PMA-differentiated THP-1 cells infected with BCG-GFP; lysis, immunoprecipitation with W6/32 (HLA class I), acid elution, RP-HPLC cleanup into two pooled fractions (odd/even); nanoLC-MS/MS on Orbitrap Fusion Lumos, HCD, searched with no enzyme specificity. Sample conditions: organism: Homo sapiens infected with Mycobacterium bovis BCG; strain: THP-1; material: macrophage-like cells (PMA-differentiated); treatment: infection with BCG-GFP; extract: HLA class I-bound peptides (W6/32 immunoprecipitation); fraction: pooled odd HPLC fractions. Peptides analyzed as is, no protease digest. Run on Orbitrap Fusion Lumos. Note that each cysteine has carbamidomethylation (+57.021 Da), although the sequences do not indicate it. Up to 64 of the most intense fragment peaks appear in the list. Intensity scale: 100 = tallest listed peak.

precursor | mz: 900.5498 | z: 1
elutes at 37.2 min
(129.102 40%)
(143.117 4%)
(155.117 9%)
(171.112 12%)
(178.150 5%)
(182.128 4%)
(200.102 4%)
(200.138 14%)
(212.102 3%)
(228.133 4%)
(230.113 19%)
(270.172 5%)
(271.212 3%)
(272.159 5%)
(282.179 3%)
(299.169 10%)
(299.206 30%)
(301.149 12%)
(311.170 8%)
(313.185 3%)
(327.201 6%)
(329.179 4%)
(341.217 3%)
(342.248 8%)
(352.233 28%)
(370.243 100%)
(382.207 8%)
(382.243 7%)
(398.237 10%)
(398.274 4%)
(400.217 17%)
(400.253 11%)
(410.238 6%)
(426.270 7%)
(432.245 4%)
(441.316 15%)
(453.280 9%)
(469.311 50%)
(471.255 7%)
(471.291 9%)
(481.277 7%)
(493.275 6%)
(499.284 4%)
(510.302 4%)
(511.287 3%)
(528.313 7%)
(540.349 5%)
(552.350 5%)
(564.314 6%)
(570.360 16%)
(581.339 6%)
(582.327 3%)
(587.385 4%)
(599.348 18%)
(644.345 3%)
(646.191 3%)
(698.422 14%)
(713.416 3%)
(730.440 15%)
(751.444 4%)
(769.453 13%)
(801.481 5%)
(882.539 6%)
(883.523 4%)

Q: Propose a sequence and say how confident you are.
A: VAKAVTQAL
How sure: firm

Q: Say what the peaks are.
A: {"143.117": "a2", "171.112": "b2", "200.102": "int(QA)", "200.138": "int(AK)", "212.102": "int(TQ-H2O)", "230.113": "int(TQ)", "271.212": "a3", "272.159": "int(AVT)", "299.206": "b3", "301.149": "int(TQA)", "311.170": "int(VTQ-H2O)", "313.185": "y3-H2O", "329.179": "int(VTQ)", "342.248": "a4", "352.233": "b4-H2O", "370.243": "b4", "400.217": "int(AVTQ)", "400.253": "int(KAVT)", "432.245": "y4", "441.316": "a5", "469.311": "b5", "552.350": "b6-H2O", "570.360": "b6", "698.422": "b7", "713.416": "y7-NH3", "730.440": "y7", "751.444": "b8-H2O", "769.453": "b8", "801.481": "y8", "882.539": "precursor-H2O", "883.523": "precursor-NH3"}

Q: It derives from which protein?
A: Talin-1 (TLN1, Q9Y490, Homo sapiens), residues 1188 to 1196.

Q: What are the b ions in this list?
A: b2, b3, b4, b5, b6, b7 and b8.

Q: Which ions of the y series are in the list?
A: y4, y7 and y8.